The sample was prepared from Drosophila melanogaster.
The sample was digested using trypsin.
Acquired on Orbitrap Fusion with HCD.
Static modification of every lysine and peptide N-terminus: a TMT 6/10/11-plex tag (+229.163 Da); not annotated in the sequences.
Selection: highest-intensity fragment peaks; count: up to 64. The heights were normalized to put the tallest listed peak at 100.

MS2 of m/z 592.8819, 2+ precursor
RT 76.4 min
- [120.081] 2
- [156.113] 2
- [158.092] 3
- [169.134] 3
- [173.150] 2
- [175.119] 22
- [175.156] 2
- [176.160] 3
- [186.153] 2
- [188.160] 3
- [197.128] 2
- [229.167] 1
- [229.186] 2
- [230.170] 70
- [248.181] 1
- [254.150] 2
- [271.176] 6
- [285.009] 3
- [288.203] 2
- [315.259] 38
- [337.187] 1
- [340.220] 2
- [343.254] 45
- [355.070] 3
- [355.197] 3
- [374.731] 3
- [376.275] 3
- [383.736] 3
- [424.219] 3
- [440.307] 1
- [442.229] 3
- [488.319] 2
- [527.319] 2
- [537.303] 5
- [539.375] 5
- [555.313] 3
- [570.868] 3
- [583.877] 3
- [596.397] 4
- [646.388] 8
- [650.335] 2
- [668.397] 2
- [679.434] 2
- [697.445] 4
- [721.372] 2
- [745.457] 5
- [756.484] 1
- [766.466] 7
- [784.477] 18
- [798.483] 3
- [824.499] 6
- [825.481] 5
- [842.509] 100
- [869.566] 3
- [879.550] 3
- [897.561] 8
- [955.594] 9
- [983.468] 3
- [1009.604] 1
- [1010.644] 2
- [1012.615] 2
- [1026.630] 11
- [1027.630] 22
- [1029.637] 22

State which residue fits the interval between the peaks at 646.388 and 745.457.
A residue mass of 99.068, that of valine (V), matches the observed gap of 99.069.

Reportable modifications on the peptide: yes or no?
Negative.

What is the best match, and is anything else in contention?
LPVGTSIIR (prob. 99%)

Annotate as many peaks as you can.
158.092: y1-NH3 | 169.134: int. PV-CO | 175.119: y1 | 197.128: int. PV | 230.170: cleaved tag | 254.150: int. PVG | 271.176: y2-NH3 | 288.203: y2 | 315.259: a1 | 343.254: b1 | 355.197: int. PVGT | 440.307: b2 | 442.229: int. PVGTS | 488.319: y4 | 539.375: b3 | 555.313: int. PVGTSI | 583.877: parent-H2O²⁺ | 596.397: b4 | 646.388: y6 | 679.434: b5-H2O | 697.445: b5 | 745.457: y7 | 756.484: a6 | 766.466: b6-H2O | 784.477: b6 | 824.499: y8-H2O | 825.481: y8-NH3 | 842.509: y8 | 869.566: a7 | 879.550: b7-H2O | 897.561: b7 | 1010.644: b8

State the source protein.
RE02581p (Nrd1, Q5U158), residues 831 to 839.

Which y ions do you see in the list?
y1, y2, y4, y6, y7 and y8.

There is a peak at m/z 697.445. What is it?
The signal at m/z 697.445 is annotated b5: the first 5 residues (LPVGT), charge 1+.